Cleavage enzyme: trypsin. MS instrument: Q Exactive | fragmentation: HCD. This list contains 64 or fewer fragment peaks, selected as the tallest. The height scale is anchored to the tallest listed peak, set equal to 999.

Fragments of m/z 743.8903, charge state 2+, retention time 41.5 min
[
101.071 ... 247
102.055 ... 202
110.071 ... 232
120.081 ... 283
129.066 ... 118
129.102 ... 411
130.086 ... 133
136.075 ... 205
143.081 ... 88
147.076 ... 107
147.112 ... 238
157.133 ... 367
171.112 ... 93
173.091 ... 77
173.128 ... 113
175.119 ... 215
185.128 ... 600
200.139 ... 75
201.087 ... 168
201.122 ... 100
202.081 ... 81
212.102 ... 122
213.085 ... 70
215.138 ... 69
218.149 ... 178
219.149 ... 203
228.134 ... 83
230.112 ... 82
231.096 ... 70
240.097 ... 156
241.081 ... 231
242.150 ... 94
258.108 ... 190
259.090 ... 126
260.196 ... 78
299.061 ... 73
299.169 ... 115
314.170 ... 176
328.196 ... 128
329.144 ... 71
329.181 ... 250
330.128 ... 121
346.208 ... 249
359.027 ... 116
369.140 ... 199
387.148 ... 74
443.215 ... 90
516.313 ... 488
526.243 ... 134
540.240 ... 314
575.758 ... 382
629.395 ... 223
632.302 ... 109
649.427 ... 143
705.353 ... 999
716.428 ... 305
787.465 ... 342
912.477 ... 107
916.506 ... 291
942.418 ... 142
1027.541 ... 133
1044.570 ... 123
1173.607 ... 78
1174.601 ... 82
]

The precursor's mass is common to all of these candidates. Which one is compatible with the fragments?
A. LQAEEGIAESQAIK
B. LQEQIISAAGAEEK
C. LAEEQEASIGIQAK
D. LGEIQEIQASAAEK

Selected: C, LAEEQEASIGIQAK. Matched b and y ion counts: 5 for A, 2 for B, 13 for C and 2 for D.

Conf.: 0.99
Assignments:
imm Q 101.071
imm E 102.055
y(1)-H2O 129.102
y(1)-NH3 130.086
y(1) 147.112
a(2) 157.133
b(2) 185.128
y(2)-H2O 200.139
y(2)-NH3 201.122
y(2) 218.149
GIQ internal 299.169
b(3) 314.170
y(3)-H2O 328.196
QEA internal 329.144
y(3)-NH3 329.181
AEE internal 330.128
y(3) 346.208
EEQ-H2O internal 369.140
EEQ internal 387.148
b(4) 443.215
y(5) 516.313
y(6) 629.395
y(7) 716.428
y(8) 787.465
y(9) 916.506
y(10)-NH3 1027.541
y(10) 1044.570
y(11) 1173.607
y(11) isotope 1174.601